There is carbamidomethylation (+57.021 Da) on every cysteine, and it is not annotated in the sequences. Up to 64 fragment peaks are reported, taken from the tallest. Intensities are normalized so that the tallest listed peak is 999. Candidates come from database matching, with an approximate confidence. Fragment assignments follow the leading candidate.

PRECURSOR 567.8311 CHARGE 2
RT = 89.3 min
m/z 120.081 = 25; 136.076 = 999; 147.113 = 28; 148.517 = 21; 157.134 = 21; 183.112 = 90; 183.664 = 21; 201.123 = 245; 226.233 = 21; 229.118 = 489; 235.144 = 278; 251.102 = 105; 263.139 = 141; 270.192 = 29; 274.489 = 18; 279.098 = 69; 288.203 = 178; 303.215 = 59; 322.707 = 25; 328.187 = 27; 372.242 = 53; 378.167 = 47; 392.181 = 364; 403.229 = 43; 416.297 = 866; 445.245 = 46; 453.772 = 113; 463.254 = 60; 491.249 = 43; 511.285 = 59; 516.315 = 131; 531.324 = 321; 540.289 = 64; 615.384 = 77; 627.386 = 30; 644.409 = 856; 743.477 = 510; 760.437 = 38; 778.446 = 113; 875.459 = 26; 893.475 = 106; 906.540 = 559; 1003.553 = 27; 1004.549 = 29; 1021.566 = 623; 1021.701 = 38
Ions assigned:
mz,ion
147.113,y1 +K
303.215,y2 +R
416.297,y3 +I
531.324,y4 +D
644.409,y5 +I
322.707,y5²⁺
743.477,y6 +V
372.242,y6²⁺
906.540,y7 +Y
453.772,y7²⁺
1021.566,y8 +D
511.285,y8²⁺
229.118,b2 +ID
392.181,b3 +Y
491.249,b4 +V
627.386,y5-NH3
1003.553,y8-H2O
201.123,a2
463.254,a4
235.144,int(YV-CO)
251.102,int(DY-CO)
263.139,int(YV)
270.192,int(IR)
279.098,int(DY)
328.187,int(VID)
378.167,int(DYV)
136.076,immonium Y
1004.549,y8-H2O isotope
Candidates:
* IDYVIDIRK [99%]
Modifications: none
Calculated monoisotopic mass: 1133.6445 Da
Mass error: +2.8 ppm
Matched intensity: 87%
Cleavages seen: 8 of 8
Protein match: Eukaryotic translation initiation factor 3 subunit E (LOC113502235, A0A7E5WFR3)
Position in protein: 53-61
Taxon: Trichoplusia ni
Measured neutral mass: 1133.648 Da
Cleavage: one end was not made by the enzyme
Residues whose order the peaks leave open: none

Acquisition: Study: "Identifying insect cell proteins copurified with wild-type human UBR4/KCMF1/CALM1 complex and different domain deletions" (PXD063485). Organism(s): Trichoplusia ni. Sample details: strain: High Five cells; material: purified recombinant human UBR4/KCMF1/CALM1 complex with copurified insect proteins; extract: HisTrap affinity and size-exclusion purification. Protease for the digest: trypsin. For these measurements the instrument was Orbitrap Exploris 480 and fragmentation was done by HCD.